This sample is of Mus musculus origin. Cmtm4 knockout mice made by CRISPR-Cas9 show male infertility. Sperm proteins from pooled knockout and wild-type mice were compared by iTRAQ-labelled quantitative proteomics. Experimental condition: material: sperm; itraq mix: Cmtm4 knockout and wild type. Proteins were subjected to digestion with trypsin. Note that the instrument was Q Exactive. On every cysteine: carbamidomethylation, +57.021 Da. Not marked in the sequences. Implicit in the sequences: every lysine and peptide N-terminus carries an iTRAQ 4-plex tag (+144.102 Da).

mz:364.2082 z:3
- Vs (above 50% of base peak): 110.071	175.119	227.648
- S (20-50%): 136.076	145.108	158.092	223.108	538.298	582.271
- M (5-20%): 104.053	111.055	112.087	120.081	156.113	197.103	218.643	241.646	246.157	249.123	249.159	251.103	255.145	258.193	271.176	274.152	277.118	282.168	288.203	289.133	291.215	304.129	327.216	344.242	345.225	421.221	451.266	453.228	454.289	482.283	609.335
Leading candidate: LSHASYLR
Assignment confidence: secure
Modified residues: only the fixed ones
Chemical formula: C46[13C]3H79N14[15N]O13
Calculated mass: 1089.6053 Da
Mass error: -2.3 ppm
Intensity explained: 57%
Backbone bonds with an ion: 7 of 7
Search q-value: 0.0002
Residues the ladder does not order: none
Peak labels: 110.071 -> immonium H | 112.087 -> immonium R-NH3 | 136.076 -> immonium Y | 145.108 -> tag ion | 158.092 -> y1-NH3 | 175.119 -> y1 | 223.108 -> internal SY-CO | 241.646 -> b3++ | 251.103 -> internal SY | 258.193 -> b1 | 271.176 -> y2-NH3 | 288.203 -> y2 | 327.216 -> b2-H2O | 345.225 -> b2 | 451.266 -> y3 | 454.289 -> a3 | 482.283 -> b3 | 538.298 -> y4 | 609.335 -> y5